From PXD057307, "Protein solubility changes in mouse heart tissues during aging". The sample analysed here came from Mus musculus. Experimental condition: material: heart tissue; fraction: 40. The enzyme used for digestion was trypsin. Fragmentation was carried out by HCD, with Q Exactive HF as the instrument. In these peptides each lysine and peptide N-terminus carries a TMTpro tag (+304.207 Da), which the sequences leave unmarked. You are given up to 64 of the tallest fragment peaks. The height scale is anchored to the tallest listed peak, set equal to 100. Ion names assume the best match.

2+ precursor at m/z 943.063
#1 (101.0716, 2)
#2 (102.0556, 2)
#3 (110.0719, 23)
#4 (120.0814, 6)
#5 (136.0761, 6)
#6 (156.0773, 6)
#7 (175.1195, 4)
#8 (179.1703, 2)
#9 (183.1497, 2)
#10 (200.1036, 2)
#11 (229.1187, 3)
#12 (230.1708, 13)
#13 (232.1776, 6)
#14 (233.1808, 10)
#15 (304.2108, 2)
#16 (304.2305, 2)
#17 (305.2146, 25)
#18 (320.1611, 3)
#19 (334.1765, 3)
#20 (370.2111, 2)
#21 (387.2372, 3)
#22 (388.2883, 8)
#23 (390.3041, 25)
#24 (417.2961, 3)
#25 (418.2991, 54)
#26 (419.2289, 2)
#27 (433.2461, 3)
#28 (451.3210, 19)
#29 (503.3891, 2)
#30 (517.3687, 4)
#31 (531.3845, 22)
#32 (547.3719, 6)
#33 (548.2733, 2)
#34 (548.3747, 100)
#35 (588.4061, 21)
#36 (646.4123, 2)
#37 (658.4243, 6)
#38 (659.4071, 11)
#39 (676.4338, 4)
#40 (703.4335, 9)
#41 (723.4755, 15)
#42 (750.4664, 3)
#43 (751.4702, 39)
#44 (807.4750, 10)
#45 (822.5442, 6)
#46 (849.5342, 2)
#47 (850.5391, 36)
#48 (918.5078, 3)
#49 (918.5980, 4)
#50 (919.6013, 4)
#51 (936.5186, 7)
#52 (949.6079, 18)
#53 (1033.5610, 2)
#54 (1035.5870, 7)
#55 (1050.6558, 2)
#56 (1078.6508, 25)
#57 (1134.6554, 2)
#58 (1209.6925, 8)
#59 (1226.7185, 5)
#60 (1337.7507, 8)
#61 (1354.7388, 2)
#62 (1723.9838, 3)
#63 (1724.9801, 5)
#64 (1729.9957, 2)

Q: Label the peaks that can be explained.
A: 101.0716 imm Q; 102.0556 imm E; 136.0761 imm Y; 229.1187 int VE; 305.2146 intact tag; 320.1611 int GYV; 334.1765 int LGY; 390.3041 a1; 418.2991 b1; 419.2289 int GYVV; 433.2461 int LGYV; 451.3210 y1; 503.3891 a2; 531.3845 b2; 548.3747 y2; 588.4061 b3; 658.4243 y3-H2O; 659.4071 y3-NH3; 676.4338 y3; 723.4755 a4; 751.4702 b4; 807.4750 y4; 822.5442 a5; 850.5391 b5; 918.5078 y5-H2O; 936.5186 y5; 949.6079 b6; 1035.5870 y6; 1050.6558 a7; 1078.6508 b7; 1134.6554 y7; 1209.6925 b8; 1337.7507 b9; 1354.7388 y9

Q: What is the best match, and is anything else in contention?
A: ILGYVVEMQPK (very strong, 99%)

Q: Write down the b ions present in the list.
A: b1, b2, b3, b4, b5, b6, b7, b8 and b9.